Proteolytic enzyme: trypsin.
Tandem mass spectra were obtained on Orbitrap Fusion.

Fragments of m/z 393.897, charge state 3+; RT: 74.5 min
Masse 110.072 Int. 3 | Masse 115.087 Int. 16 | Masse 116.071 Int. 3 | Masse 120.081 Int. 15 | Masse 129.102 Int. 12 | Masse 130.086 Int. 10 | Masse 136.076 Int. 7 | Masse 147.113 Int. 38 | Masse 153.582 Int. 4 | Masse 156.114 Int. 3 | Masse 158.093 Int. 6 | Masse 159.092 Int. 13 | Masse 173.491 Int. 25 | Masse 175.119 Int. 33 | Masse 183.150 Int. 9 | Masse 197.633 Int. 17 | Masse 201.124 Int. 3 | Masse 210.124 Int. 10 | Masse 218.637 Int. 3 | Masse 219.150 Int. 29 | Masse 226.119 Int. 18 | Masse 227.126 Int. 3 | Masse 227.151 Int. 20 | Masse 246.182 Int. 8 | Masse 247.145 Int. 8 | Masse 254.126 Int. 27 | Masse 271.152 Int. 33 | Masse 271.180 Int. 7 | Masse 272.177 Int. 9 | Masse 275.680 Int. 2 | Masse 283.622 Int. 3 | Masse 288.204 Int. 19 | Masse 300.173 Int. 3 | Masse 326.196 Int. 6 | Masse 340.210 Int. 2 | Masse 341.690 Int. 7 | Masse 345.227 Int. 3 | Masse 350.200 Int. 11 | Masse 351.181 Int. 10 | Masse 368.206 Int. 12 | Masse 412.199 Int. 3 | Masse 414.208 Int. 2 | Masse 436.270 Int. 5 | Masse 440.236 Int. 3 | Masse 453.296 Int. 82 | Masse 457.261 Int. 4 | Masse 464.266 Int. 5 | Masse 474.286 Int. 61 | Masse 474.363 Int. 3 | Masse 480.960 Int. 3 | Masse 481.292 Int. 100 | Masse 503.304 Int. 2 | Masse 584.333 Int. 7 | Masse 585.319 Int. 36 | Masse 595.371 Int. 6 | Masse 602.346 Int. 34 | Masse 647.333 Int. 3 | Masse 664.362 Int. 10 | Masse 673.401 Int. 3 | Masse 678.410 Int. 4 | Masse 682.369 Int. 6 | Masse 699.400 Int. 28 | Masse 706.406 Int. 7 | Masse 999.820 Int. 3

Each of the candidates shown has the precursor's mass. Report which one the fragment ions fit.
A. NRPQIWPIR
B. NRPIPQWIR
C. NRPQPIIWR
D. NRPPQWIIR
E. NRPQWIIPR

NRPIPQWIR, listed as B. Looking at matched b and y ions, we get 4 for A, 10 for B, 5 for C, 4 for D and 3 for E.

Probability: 99%
Fragment ions:
y1-NH3: 158.093
imm. W: 159.092
y1: 175.119
internal PQ: 226.119
b2-NH3: 254.126
b2: 271.152
y2-NH3: 271.180
internal WI-CO: 272.177
y2: 288.204
internal WI: 300.173
a3: 340.210
y5-NH3 2+: 341.690
y5 2+: 350.200
b3-NH3: 351.181
b3: 368.206
internal PQW: 412.199
a4: 453.296
y3-NH3: 457.261
b4-NH3: 464.266
y3: 474.286
b4: 481.292
y4-H2O: 584.333
y4-NH3: 585.319
y4: 602.346
a6: 678.410
y5-NH3: 682.369
y5: 699.400
b6: 706.406